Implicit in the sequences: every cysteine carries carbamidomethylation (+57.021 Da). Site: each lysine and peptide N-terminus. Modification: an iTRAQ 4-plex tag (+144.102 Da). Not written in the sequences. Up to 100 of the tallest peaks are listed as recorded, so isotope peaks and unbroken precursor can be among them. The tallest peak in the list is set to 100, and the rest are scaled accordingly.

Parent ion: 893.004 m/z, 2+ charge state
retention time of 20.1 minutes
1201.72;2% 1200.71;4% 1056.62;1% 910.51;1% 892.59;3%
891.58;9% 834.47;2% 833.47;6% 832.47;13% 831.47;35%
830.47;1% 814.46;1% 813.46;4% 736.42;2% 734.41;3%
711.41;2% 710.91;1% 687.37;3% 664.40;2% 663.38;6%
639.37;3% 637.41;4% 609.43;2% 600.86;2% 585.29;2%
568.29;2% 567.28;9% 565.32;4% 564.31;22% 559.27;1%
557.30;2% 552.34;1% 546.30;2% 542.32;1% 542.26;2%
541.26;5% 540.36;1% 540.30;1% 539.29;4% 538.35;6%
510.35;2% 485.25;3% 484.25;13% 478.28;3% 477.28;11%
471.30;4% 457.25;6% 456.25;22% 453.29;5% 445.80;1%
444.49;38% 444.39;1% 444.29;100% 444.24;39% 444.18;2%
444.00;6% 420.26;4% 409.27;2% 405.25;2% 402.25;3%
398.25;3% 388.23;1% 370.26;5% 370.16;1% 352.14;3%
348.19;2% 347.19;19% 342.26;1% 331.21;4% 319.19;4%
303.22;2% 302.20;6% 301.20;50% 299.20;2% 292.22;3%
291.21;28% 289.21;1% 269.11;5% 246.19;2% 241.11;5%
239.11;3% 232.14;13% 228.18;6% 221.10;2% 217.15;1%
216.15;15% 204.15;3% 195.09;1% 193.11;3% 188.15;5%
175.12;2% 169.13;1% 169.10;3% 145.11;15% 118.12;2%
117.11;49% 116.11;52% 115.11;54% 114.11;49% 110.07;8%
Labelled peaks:
291.21  y1 +K
420.26  y2 +E
477.28  y3 +G
564.31  y4 +S
663.38  y5 +V
734.41  y6 +A
831.47  y7 +P
552.34  y8^2 +K
1200.71  y9 +P
600.86  y9^2
216.15  b1 +A
347.19  b2 +M
484.25  b3 +H
585.29  b4 +T
402.25  y2-18
546.30  y4-18
813.46  y7-18
710.91  y11-18^2
567.28  b4-18
188.15  a1
319.19  a2
456.25  a3
557.30  a4
352.14  MHT-18 internal
370.16  MHT internal
453.29  TPK-18 internal
471.30  TPK internal
538.35  PKPA internal
540.36  KPAV internal
541.26  PAVSGE internal
637.41  PKPAV internal
110.07  imm. H
145.11  cleaved tag
114.11  reporter
115.11  reporter
116.11  reporter
117.11  reporter
118.12  reporter+i
217.15  b1+i
292.22  y1+i
348.19  b2+i
457.25  a3+i
478.28  y3+i
485.25  b3+i
542.26  PAVSGE internal+i
565.32  y4+i
568.29  b4-18+i
711.41  y11-18^2+i
814.46  y7-18+i
832.47  y7+i
833.47  y7+2i
834.47  y7+3i
1201.72  y9+i
Top candidate: AMHTPKPAVSGEK
Assignment confidence: 0.99
PTMs: only the fixed ones | Chemical formula: C70[13C]9H133N20[15N]3O21S | Monoisotopic mass: 1783.9980 Da | Intensity explained: 60% | Backbone bonds with an ion: 12 of 12 | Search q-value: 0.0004 | Species: Homo sapiens | Order taken from the database: none

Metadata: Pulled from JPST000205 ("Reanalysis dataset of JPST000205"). The sample was taken from Homo sapiens. Conditions of this sample: strain: HCT116; material: cells; health: colorectal cancer; itraq mix: metastatic clone (116, 117) vs non-metastatic parent clone (114, 115). The peptides result from digestion with trypsin. The peptides were measured on LTQ Orbitrap Velos.